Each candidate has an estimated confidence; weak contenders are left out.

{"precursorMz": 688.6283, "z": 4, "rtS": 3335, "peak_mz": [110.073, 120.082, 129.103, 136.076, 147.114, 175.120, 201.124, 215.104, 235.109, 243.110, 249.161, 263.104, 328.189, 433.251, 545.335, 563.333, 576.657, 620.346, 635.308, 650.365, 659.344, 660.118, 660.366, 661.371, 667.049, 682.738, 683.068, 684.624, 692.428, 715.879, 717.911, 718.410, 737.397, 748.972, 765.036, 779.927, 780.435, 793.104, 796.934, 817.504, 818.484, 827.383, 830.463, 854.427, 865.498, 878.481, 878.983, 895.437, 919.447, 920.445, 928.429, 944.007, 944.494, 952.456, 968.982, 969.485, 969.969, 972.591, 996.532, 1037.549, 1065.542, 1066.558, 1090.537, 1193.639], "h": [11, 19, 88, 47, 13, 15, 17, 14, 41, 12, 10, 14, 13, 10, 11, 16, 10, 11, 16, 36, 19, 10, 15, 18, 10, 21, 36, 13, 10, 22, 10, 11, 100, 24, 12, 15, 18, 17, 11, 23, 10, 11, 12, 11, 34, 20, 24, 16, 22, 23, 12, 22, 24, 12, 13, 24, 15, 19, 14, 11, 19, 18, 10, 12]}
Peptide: DFISRFEGLKKISAYMKSSQFLR
Certainty: almost certain, 99%
Mods: none; Monoisotopic mass: 2750.4578 Da; Share of listed intensity explained: 50%; Protein's organism: Homo sapiens; Residues whose order the peaks leave open: D1-F2, I3-E7, S13-Y15, Q20-L22
Assignments: 120.082 -> Imm-F; 136.076 -> Imm-Y; 175.120 -> y1; 201.124 -> int IS; 235.109 -> a2; 263.104 -> b2; 433.251 -> y7++; 563.333 -> y4; 650.365 -> y5; 659.344 -> y11++; 661.371 -> b11++; 715.879 -> y12++; 717.911 -> b12++; 718.410 -> b12++ isotope; 737.397 -> y6; 779.927 -> y13++; 780.435 -> y13++ isotope; 830.463 -> y21+++; 865.498 -> y7; 878.481 -> b15++; 878.983 -> b15++ isotope; 895.437 -> b7; 944.007 -> b16++; 952.456 -> b8; 996.532 -> y8; 1037.549 -> a9; 1065.542 -> b9; 1193.639 -> b10

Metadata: This sample is of Homo sapiens origin. Proteins were cut into peptides with trypsin. The peptide ions were fragmented by HCD.